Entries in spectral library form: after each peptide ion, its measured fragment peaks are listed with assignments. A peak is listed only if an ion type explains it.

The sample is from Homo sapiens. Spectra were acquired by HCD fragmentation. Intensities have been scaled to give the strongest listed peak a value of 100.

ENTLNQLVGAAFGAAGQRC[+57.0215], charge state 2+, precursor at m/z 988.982
(226.083, 3.52)(b2-H2O) (243.109, 5.51)(int(NQ)) (244.093, 5.60)(b2) (327.131, 21.64)(b3-H2O) (335.150, 10.74)(y2) (345.140, 12.41)(b3)
(356.194, 5.39)(int(LNQ)) (440.213, 12.76)(b4-H2O) (520.234, 19.00)(y4) (554.261, 3.29)(b5-H2O) (591.267, 12.12)(y5) (682.314, 11.34)(b6-H2O)
(683.305, 6.01)(b6-NH3) (700.322, 4.93)(b6) (719.325, 25.28)(y7) (795.400, 12.84)(b7-H2O) (796.384, 13.24)(b7-NH3) (813.404, 5.64)(b7)
(866.399, 28.35)(y8) (895.456, 5.18)(b8-NH3) (937.434, 21.56)(y9) (1008.464, 15.57)(y10) (1065.493, 100.00)(y11) (1164.562, 55.09)(y12)
(1277.641, 26.51)(y13) (1405.703, 5.72)(y14) (1519.729, 11.38)(y15) (1520.736, 11.88)(y15 isotope)
Reliability: 0.99

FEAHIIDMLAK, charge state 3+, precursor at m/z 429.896
(110.071, 18.69)(immonium H) (120.081, 100.00)(immonium F) (129.102, 14.55)(y1-H2O) (130.086, 11.51)(y1-NH3) (147.113, 14.20)(y1) (181.108, 6.19)(int(AH-CO))
(200.139, 4.02)(y2-H2O) (209.103, 19.03)(int(AH)) (218.150, 18.43)(y2) (219.079, 2.86)(int(DM-CO)) (223.155, 4.50)(int(HI-CO)) (229.117, 2.46)(int(ID))
(247.074, 4.97)(int(DM)) (249.123, 15.15)(a2) (251.150, 5.08)(int(HI)) (277.117, 4.10)(b2) (320.135, 11.05)(int(EAH-H2O)) (322.187, 7.08)(int(AHI))
(331.233, 7.39)(y3) (338.145, 15.64)(int(EAH)) (342.200, 4.90)(int(IID)) (360.158, 11.20)(int(IDM)) (451.229, 4.25)(int(EAHI)) (457.219, 7.97)(a4)
(462.274, 12.12)(y4) (470.767, 18.49)(y8++) (473.243, 4.47)(int(IIDM)) (479.262, 2.56)(int(HIID)) (485.213, 14.27)(b4) (506.286, 7.28)(y9++)
(561.802, 10.78)(y10-H2O++) (570.305, 3.80)(a5) (570.807, 6.20)(y10++) (577.301, 16.52)(y5) (598.296, 5.48)(b5) (690.385, 26.64)(y6)
(803.468, 22.61)(y7) (826.407, 6.70)(b7) (940.527, 1.96)(y8) (957.445, 3.51)(b8)
Reliability: 0.99

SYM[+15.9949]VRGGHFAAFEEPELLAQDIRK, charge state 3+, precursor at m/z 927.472
(110.072, 7.87)(immonium H) (120.081, 31.69)(immonium F) (129.103, 10.55)(y1-H2O) (147.113, 11.35)(y1) (227.103, 9.94)(int(EP)) (303.212, 8.45)(y2)
(406.162, 7.12)(int(FEE)) (416.298, 12.92)(y3) (452.705, 19.70)(b8++) (526.246, 13.68)(b9++) (531.327, 8.48)(y4) (543.323, 7.75)(y9++)
(561.763, 69.17)(b10++) (591.846, 58.25)(y10++) (597.283, 73.63)(b11++) (659.380, 22.04)(y5) (670.818, 23.90)(b12++) (730.419, 33.09)(y6)
(735.334, 29.16)(b13++) (735.836, 31.23)(b13++ isotope) (794.427, 9.98)(y13++) (799.857, 89.62)(b14++) (843.502, 25.29)(y7) (904.406, 11.31)(b8)
(906.129, 13.22)(precursor-CH4SO+++) (906.460, 29.97)(precursor-CH4SO+++ isotope) (912.901, 12.06)(b16++) (956.591, 9.71)(y8) (1182.690, 100.00)(y10) (1311.717, 23.38)(y11)
(1440.750, 9.58)(y12) (1441.754, 9.82)(y12 isotope) (1587.818, 11.52)(y13)
Reliability: 0.90

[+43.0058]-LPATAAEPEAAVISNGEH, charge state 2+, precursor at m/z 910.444
(252.133, 10.12)(int(PAT-H2O)) (254.149, 6.02)(b2) (270.144, 19.27)(int(PAT)) (325.186, 4.79)(b3) (341.181, 12.07)(int(PATA)) (342.139, 3.87)(y3)
(373.172, 4.57)(int(TAAE)) (408.223, 7.80)(b4-H2O) (412.218, 23.52)(int(PATAA)) (456.182, 5.11)(y4) (468.244, 3.51)(int(PEAAV)) (479.261, 12.51)(b5-H2O)
(541.261, 60.25)(int(PATAAE)) (543.213, 21.22)(y5) (568.308, 3.95)(b6) (656.298, 17.22)(y6) (755.365, 7.37)(y7) (823.391, 10.13)(y17-H2O++)
(826.405, 7.78)(y8) (832.397, 28.20)(y17++) (897.441, 7.16)(y9) (1105.525, 4.05)(y11-H2O) (1106.514, 6.99)(y11-NH3) (1123.535, 100.00)(y11)
(1234.574, 8.16)(y12-H2O) (1252.578, 16.52)(y12) (1323.614, 19.37)(y13) (1394.655, 9.77)(y14) (1495.699, 5.57)(y15)
Reliability: 0.99

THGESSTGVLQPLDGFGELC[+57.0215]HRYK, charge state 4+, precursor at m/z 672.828
(101.071, 8.75)(immonium Q) (110.072, 3.42)(immonium H) (120.081, 4.96)(immonium F) (129.103, 6.56)(y1-H2O) (136.076, 4.75)(immonium Y) (147.113, 4.39)(y1)
(183.150, 10.65)(int(PL-CO)) (195.088, 2.00)(int(HG)) (211.144, 3.54)(int(PL)) (239.114, 6.37)(b2) (242.150, 15.54)(int(LQ)) (286.141, 1.90)(int(LDG))
(310.177, 2.15)(y2) (326.172, 6.62)(int(PLD)) (370.153, 3.98)(b8-H2O++) (379.159, 2.93)(b8++) (419.691, 2.15)(b9-H2O++) (425.178, 3.09)(b4)
(428.695, 5.81)(b9++) (466.282, 3.16)(y3) (485.238, 2.96)(b10++) (512.208, 2.88)(b5) (531.262, 11.98)(y13+++) (581.233, 1.92)(b6-H2O)
(599.240, 2.70)(b6) (603.339, 4.83)(y4) (633.807, 17.77)(y10++) (682.808, 2.42)(y11-NH3++) (691.320, 16.04)(y11++) (700.291, 2.54)(b7)
(739.301, 8.86)(b8-H2O) (747.864, 10.65)(y12++) (757.312, 33.42)(b8) (763.370, 5.34)(y5) (787.385, 7.68)(y13-H2O++) (787.881, 8.75)(y13-NH3++)
(796.390, 100.00)(y13++) (828.385, 7.03)(a9) (838.372, 5.78)(b9-H2O) (851.415, 9.53)(y14-H2O++) (851.908, 27.83)(y14-NH3++) (856.381, 47.73)(b9)
(860.416, 5.55)(y14++) (876.460, 3.69)(y6) (916.960, 5.61)(y15++) (969.465, 9.63)(b10) (1062.518, 6.80)(y8) (1097.527, 3.94)(b11)
(1266.611, 5.26)(y10) (1381.634, 2.91)(y11)
Reliability: 0.99

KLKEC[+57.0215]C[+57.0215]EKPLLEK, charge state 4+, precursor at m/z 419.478
(102.055, 12.73)(immonium E) (129.102, 93.65)(y1-H2O) (130.086, 21.07)(y1-NH3) (133.043, 3.34)(immonium C(cam)) (147.112, 25.15)(y1) (183.149, 7.40)(int(PL-CO))
(211.142, 8.02)(int(PL)) (242.186, 5.89)(b2) (243.133, 4.08)(int(LE)) (258.144, 11.33)(y2-H2O) (276.155, 15.39)(y2) (300.191, 29.44)(y5++)
(389.239, 24.35)(y3) (401.680, 3.41)(b6-NH3++) (415.220, 100.00)(precursor-NH3++++) (415.471, 89.11)(precursor-NH3++++ isotope) (466.204, 4.90)(b7-NH3++) (474.712, 4.69)(b7++)
(478.573, 16.38)(y11+++) (502.321, 19.60)(y4) (508.777, 3.14)(y8++) (516.268, 42.31)(y12+++) (530.248, 10.31)(b8-NH3++) (538.768, 6.85)(b8++)
(579.786, 2.63)(y9-H2O++) (588.789, 7.24)(y9++) (599.376, 30.47)(y5) (635.320, 6.23)(b10-NH3++) (643.831, 3.78)(b10++) (644.306, 6.02)(y10-H2O++)
(653.310, 15.87)(y10++) (717.356, 9.30)(y11++) (717.863, 12.01)(y11++ isotope) (948.431, 8.69)(b7)
Reliability: 0.99